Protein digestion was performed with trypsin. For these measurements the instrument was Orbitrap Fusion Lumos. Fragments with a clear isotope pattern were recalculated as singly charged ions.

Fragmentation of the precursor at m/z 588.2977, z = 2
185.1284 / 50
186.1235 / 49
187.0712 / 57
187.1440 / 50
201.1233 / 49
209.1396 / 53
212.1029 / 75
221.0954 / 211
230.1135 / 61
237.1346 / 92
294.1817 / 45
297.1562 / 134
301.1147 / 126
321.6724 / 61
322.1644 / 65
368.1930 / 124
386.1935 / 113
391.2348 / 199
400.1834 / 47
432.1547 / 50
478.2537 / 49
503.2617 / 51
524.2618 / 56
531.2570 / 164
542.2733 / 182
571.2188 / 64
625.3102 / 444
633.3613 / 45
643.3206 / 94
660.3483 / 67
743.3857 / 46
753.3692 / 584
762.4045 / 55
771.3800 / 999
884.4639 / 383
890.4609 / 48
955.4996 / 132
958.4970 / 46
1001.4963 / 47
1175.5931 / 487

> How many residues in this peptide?
11 residues in total.

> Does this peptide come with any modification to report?
No reportable modification.

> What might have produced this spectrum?
HVFSATQLAAM [99%]

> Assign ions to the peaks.
LA internal at 185.1284, a2 at 209.1396, TQ-H2O internal at 212.1029, y2 at 221.0954, TQ internal at 230.1135, b2 at 237.1346, b6 2+ at 322.1644, b7 2+ at 386.1935, b9 2+ at 478.2537, b5-H2O at 524.2618, b5 at 542.2733, b6-H2O at 625.3102, b6 at 643.3206, a7 at 743.3857, b7-H2O at 753.3692, b7 at 771.3800, b8 at 884.4639, b9 at 955.4996, p at 1175.5931

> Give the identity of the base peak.
m/z 771.3800 represents b7, namely the first 7 residues (HVFSATQ), charge 1+.

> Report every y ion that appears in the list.
y2.

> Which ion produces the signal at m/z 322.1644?
The ion b6 2+ accounts for m/z 322.1644: the first 6 residues (HVFSAT), charge 2+.

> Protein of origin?
Heat shock protein homolog SSE1 (SSE1, P32589), residues 111 to 121.